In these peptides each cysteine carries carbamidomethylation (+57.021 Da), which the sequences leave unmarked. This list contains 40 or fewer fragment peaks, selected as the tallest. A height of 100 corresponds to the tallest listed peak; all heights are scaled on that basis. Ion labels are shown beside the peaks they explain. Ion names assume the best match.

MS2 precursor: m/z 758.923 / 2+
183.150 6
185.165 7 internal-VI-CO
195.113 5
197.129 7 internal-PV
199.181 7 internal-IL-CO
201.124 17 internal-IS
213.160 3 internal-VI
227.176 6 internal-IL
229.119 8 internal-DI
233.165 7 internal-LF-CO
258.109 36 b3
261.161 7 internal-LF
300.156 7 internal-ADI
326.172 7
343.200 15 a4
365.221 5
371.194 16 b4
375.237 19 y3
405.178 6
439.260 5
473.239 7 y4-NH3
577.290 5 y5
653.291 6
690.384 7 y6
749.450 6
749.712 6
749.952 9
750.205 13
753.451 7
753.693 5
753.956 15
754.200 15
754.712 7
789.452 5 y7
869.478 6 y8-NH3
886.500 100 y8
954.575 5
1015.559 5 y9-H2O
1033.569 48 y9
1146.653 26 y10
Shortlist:
1. AADILFPVISDSIR | 99%
Modifications: none
Molecular formula: C69H113N17O21
Calculated mass: 1515.8297 Da
Share of listed intensity explained: 75%
Bond coverage: 8 of 13
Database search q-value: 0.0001

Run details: Enzyme used for proteolysis: trypsin. Instrument used: Q Exactive. Fragmentation used: HCD.